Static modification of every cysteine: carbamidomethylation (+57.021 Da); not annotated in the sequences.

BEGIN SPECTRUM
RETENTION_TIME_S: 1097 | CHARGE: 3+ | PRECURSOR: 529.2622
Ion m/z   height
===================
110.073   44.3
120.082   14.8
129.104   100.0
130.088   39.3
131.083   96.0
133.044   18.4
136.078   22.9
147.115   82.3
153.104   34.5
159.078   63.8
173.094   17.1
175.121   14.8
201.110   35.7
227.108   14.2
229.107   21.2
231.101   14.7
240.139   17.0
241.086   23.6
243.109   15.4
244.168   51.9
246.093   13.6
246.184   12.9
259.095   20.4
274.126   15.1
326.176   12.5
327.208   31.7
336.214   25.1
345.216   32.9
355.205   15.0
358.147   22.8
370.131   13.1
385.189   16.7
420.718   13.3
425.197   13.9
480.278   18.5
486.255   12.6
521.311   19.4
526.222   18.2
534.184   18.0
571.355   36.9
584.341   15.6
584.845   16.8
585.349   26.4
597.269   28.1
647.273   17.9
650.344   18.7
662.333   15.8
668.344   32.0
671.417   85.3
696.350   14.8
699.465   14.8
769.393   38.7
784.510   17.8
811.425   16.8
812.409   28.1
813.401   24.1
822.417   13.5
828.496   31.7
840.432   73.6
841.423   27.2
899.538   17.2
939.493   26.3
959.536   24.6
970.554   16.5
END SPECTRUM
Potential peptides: {"MNQCLVATGTHEPK": "99%"}
Molecular formula: C65H108N20O22S2 | Calculated monoisotopic mass: 1584.7388 Da | Mass error: +16.3 ppm | Matched intensity: 35% | Backbone bonds with an ion: 8 of 13 | Protein: Urokinase plasminogen activator surface receptor (PLAUR, Q03405) | Location: 241-254 | Taxon: Homo sapiens | Measured neutral mass: 1584.765 Da | Stretches of unproven order: M1-N2, Q3-C4, G9-E12
Peak identities: y1-H2O 129.104, y1 147.115, y8 840.432, y2 244.168, Imm-H 110.073, y1-NH3 130.088, y7 769.393, y6 668.344, y9 939.493, Imm-C(cam) 133.044, b4 534.184, b5 647.273, y12-NH3++ 662.333, y3-H2O 355.205, b2 246.093, y8-H2O 822.417, y8++ 420.718

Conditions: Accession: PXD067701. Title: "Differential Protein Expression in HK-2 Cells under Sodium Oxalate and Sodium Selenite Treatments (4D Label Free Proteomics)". The sample analysed here came from Homo sapiens. The digest was prepared with trypsin. The peptide ions were fragmented by HCD; the mass spectrometer was Q Exactive.